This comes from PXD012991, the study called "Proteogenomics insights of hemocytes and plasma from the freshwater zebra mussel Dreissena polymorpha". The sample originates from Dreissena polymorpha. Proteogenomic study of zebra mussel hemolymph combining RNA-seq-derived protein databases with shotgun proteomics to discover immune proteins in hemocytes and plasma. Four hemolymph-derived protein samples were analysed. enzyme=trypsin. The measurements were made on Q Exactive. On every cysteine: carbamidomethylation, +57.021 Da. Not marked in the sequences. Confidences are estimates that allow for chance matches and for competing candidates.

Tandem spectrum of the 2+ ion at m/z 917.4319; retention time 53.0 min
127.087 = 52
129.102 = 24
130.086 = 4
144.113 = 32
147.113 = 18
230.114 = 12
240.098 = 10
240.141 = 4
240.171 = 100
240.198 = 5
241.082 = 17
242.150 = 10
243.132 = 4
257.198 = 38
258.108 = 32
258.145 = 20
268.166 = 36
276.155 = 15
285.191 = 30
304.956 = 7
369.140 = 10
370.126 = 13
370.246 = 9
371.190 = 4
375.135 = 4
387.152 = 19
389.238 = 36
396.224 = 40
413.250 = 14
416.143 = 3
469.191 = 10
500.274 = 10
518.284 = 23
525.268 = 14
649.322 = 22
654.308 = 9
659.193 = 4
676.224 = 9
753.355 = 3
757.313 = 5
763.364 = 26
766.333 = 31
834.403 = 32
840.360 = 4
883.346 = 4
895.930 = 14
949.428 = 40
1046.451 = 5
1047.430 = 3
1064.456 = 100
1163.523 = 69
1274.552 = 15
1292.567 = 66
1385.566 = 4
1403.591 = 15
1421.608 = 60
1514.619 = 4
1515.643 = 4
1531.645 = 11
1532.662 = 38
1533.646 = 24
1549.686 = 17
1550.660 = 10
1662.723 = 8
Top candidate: K[Carbamyl]LQEEVDDANMELEK (90%)
Mass error: +1.7 ppm
Share of listed intensity explained: 72%
Source protein: Myosin motor domain-containing protein (DPMN_026642, A0A9D4RDQ0)
Location: 1317-1331
Observed mass: 1832.849 Da
Residues the ladder does not order: K1-L2
What each peak is: 1064.456 y9, 1163.523 y10, 1292.567 y11, 1421.608 y12, 396.224 b3-NH3, 949.428 y8, 257.198 a2, 268.166 b2-NH3, 389.238 y3, 144.113 a1, 258.108 int(QE), 834.403 y7, 766.333 y13-H2O++, 285.191 b2, 763.364 y6, 129.102 y1-H2O, 518.284 y4, 649.322 y5, 258.145 y2-H2O, 387.152 int(QEE), 147.113 y1, 1403.591 y12-H2O, 276.155 y2, 1274.552 y11-H2O, 525.268 b4-NH3, 413.250 b3, 230.114 int(QE-CO), 1531.645 y13-H2O, 242.150 int(LQ), 500.274 y4-H2O, 369.140 int(QEE-H2O), 240.098 int(QE-H2O), 654.308 b5-NH3, 1046.451 y9-H2O, 130.086 y1-NH3, 243.132 int(EL), 375.135 int(NME), 371.190 int(LQE), 1047.430 y9-NH3, 416.143 int(DDAN)